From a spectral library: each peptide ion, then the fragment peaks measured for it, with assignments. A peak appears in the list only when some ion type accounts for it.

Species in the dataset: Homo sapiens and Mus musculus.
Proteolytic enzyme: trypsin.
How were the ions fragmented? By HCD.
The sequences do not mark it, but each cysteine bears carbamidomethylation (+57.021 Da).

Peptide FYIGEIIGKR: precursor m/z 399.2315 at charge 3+
120.081=1000 "Imm-F"
136.075=599 "Imm-Y"
143.118=33 "int IG-28"
159.076=30 "int GE-28"
171.113=87 "int IG"
175.119=105 "y1"
187.072=52 "int GE"
237.163=28 "y4(2+)"
249.159=190 "int YI-28"
277.154=31 "int YI"
283.144=291 "a2"
293.705=48 "y5(2+)"
300.155=128 "int IGE"
311.140=65 "b2"
349.223=36 "y6-18(2+)"
358.228=25 "y6(2+)"
360.235=272 "y3"
386.737=181 "y7(2+)"
443.277=169 "y8(2+)"
473.321=233 "y4"
524.807=25 "y9(2+)"
586.409=154 "y5"
715.446=63 "y6"
772.467=612 "y7"
Conf.: 99%